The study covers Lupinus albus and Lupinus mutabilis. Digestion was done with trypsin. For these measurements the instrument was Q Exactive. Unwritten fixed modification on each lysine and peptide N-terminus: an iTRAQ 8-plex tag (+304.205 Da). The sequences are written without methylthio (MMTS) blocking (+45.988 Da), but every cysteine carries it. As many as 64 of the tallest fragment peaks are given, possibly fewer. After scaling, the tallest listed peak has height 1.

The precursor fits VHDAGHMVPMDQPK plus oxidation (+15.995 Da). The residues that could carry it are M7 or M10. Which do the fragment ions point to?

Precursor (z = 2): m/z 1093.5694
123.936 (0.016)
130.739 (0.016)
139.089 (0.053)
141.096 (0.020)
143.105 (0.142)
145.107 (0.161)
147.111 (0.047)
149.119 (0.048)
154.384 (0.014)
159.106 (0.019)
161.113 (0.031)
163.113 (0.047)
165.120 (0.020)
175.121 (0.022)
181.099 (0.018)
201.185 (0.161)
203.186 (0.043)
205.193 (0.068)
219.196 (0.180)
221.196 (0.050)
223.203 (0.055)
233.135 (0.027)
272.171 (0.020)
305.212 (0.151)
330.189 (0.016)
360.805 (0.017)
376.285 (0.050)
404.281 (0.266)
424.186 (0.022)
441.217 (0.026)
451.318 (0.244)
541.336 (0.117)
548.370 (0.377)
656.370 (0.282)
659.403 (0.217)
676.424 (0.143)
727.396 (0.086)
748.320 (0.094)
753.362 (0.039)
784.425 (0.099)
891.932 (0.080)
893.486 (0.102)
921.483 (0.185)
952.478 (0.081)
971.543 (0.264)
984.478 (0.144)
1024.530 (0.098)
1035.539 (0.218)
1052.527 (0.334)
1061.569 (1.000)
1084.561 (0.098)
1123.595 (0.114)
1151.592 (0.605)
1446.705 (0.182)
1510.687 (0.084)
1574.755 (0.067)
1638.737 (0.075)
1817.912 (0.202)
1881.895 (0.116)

It is M10, and not M7, that fits y6 at 1035.539, b7 at 1052.527 and b8 at 1151.592. Site = M10; peptide = VHDAGHMVPM(ox)DQPK.

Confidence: 0.99
Ion assignments: 305.21 is cleaved tag; 376.29 is a1; 404.28 is b1; 451.32 is y1; 541.34 is b2; 548.37 is y2; 656.37 is b3; 659.40 is y3-NH3; 676.42 is y3; 727.40 is b4; 784.43 is b5; 891.93 is y13++; 893.49 is a6; 921.48 is b6; 971.54 is y6-CH4SO; 1024.53 is a7; 1035.54 is y6; 1052.53 is b7; 1061.57 is parent-CH4SO++; 1084.56 is parent-H2O++; 1123.60 is a8; 1151.59 is b8; 1446.71 is b11-CH4SO; 1510.69 is b11; 1638.74 is b12